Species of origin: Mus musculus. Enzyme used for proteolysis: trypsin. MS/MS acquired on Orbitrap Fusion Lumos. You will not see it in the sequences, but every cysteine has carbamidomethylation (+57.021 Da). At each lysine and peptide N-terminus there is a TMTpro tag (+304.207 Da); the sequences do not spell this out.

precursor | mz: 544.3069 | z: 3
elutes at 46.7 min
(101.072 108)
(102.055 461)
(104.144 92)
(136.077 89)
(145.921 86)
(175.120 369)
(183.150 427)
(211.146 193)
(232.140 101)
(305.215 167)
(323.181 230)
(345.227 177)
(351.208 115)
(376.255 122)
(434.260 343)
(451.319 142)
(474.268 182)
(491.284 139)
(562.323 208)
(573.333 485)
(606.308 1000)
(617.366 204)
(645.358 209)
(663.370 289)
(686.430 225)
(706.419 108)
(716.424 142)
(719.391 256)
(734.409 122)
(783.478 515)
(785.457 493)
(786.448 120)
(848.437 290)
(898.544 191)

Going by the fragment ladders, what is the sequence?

Neutral mass 1629.899 Da (precursor m/z 544.3069, 3+).

y series, reading in from the C-terminus, initial value water plus a proton (19.018):
y1 175.120: +156.102 = R
y2 232.140: +57.020 = G
y3 345.227: +113.087 = L/I
y4 474.268: +129.041 = E
y5 573.333: +99.065 = V
y6 686.430: +113.097 = L/I
y7 783.478: +97.048 = P
From the last y ion up to MH+: 847.43 = residues left unassigned

Reading from the N-terminal end, the b series starts at a proton (1.007):
b1 376.255: +375.248 = A with the terminal +304.21
b2 491.284: +115.029 = D
b3 606.308: +115.024 = D
b4 719.391: +113.083 = L/I
b5 848.437: +129.046 = E

The peptide comes out as ADDLEPIVELGR, calculated mass 1629.890 Da. Telling L from I takes more than these masses.

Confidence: confident
Peak annotations: 606.308 (b3) | 783.478 (y7) | 573.333 (y5) | 102.055 (E immonium) | 183.150 (PI-CO internal) | 175.120 (y1) | 848.437 (b5) | 719.391 (b4) | 686.430 (y6) | 211.146 (PI internal) | 474.268 (y4) | 345.227 (y3) | 305.215 (intact tag) | 491.284 (b2) | 376.255 (b1) | 232.140 (y2)